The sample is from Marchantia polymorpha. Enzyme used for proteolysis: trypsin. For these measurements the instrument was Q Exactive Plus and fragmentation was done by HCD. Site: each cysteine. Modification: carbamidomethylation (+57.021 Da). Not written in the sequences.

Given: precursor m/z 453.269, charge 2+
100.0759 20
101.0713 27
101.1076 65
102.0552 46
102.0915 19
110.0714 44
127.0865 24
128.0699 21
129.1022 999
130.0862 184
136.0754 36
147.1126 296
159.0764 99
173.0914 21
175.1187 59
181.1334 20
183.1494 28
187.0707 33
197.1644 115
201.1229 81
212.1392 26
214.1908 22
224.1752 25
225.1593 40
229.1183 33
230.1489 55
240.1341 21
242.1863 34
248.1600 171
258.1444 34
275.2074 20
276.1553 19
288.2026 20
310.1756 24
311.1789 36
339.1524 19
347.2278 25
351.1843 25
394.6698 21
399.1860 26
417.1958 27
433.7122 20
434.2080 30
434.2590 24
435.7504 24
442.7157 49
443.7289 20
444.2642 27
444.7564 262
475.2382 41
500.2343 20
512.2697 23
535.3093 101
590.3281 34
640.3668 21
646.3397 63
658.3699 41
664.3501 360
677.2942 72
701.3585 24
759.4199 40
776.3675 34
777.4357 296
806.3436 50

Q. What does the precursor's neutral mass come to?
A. 904.523 Da, found by subtracting 1.00728 from the m/z and multiplying the difference by 2.

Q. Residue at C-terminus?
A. It is lysine (K).

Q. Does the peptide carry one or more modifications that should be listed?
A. No reportable modification.

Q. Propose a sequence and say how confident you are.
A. KIETSVTK
Confidence: confident, 99%
Other contenders: none in contention

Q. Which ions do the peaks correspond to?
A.
y1-H2O 129.1022
y6 664.3501
y1 147.1126
y7 777.4357
prec-NH3^2 444.7564
y1-NH3 130.0862
y2 248.1600
y5 535.3093
int(VT) 201.1229
a1 101.1076
y6-H2O 646.3397
y2-H2O 230.1489
E immonium 102.0552
b6 658.3699
b7 759.4199
b2-NH3 225.1593
b2 242.1863
prec-H2O^2 444.2642
int(ETSV) 417.1958
b2-H2O 224.1752
y3 347.2278
y4 434.2590
a2 214.1908
b6-H2O 640.3668

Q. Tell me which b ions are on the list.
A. b2, b6 and b7.